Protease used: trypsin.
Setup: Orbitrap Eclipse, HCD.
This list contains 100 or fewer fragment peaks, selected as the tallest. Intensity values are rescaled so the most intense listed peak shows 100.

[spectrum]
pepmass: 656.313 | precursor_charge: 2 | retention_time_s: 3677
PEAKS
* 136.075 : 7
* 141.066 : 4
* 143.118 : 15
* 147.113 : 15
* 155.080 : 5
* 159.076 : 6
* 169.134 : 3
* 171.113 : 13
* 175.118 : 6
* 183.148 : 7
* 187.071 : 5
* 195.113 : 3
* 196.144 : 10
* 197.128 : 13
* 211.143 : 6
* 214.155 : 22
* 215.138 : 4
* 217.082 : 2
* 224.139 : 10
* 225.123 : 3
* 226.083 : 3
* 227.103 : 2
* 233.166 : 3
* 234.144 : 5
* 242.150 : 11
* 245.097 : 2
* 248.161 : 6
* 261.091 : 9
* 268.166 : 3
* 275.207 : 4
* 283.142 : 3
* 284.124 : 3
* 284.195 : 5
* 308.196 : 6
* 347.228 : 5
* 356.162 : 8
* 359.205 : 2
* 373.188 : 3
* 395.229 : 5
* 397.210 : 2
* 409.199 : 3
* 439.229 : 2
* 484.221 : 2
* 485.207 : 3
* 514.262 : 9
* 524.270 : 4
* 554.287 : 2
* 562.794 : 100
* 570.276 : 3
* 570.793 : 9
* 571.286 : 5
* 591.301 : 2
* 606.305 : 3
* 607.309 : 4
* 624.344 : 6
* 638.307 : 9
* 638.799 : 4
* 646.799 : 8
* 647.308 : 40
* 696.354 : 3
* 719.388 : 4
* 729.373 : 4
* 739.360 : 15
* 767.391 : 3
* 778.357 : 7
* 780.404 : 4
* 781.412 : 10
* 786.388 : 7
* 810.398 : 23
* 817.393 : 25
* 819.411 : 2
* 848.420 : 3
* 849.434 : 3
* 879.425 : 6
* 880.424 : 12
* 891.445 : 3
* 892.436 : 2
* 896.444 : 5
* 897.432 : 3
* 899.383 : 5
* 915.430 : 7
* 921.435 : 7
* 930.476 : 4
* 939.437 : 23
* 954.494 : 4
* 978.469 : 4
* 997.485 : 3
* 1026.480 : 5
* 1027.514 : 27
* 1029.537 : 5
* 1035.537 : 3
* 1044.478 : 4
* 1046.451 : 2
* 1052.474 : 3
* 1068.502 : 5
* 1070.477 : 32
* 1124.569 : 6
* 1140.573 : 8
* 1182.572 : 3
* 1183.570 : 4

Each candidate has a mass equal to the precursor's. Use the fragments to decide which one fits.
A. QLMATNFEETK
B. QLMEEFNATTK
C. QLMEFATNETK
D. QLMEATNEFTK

The peptide is QLMEATNEFTK (D). Tally of matched b and y ions: 7 for A, 9 for B, 8 for C and 12 for D.

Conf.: high, 99%
Fragment matches:
| m/z | ion |
|---|---|
| 147.113 | y1 |
| 214.155 | a2 |
| 224.139 | b2-H2O |
| 225.123 | b2-NH3 |
| 242.150 | b2 |
| 248.161 | y2 |
| 356.162 | b3-NH3 |
| 373.188 | b3 |
| 395.229 | y3 |
| 484.221 | b4-H2O |
| 485.207 | b4-NH3 |
| 524.270 | y4 |
| 638.307 | y5 |
| 647.308 | precursor-H2O++ |
| 739.360 | y6 |
| 810.398 | y7 |
| 899.383 | b8-H2O |
| 921.435 | y8-H2O |
| 939.437 | y8 |
| 1046.451 | b9-H2O |
| 1052.474 | y9-H2O |
| 1070.477 | y9 |
| 1183.570 | y10 |
Probable co-eluting peptide: AVLFC(cam)LSEDKK, 2+, precursor 655.34. Ions: b2 171.113, y2 275.207, b3 284.195, y5 606.305, y6 719.388, y7 879.425